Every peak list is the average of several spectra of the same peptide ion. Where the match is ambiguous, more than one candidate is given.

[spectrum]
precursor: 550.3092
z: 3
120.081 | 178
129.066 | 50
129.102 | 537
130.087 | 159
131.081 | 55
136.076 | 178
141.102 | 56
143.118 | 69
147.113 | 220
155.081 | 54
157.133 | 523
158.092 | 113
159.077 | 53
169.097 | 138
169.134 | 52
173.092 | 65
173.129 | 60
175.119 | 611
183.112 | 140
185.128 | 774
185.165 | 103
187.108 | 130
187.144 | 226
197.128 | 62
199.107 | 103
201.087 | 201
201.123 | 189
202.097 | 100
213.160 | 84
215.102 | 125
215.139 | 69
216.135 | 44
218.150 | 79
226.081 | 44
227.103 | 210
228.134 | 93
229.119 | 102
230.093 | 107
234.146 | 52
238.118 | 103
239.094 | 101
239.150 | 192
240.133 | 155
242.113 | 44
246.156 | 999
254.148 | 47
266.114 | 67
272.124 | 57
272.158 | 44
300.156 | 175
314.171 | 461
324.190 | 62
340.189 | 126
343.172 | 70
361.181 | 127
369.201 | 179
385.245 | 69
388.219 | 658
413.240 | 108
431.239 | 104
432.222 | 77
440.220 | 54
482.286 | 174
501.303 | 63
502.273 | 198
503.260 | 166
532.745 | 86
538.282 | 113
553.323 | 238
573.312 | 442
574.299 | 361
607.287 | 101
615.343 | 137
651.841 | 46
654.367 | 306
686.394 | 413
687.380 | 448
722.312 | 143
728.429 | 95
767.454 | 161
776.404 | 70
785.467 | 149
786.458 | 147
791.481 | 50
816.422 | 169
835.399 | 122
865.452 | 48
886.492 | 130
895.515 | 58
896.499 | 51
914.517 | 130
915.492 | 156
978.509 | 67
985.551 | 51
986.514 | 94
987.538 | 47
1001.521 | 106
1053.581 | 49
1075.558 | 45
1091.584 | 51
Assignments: 175.12 -> y1, 654.37 -> y6, 553.32 -> y5, 239.15 -> b2-H2O, 369.20 -> y3, 120.08 -> b2-H2O(2+), 482.29 -> y4, 767.45 -> y7, 240.13 -> b2-NH3, 169.10 -> b3-NH3(2+), 158.09 -> y1-NH3, 895.52 -> y8, 1053.58 -> y10, 865.45 -> b8-NH3
Possible peptides:
#1 QKPELSAQLTAIGHR - very strong, 99%
Elemental formula: C71H121N23O22
Protein's organism: Escherichia coli
Residues whose order the peaks leave open: Q1-L5, S6-A7, G13-H14

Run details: The sample was sourced from Escherichia coli. Fragmented by HCD.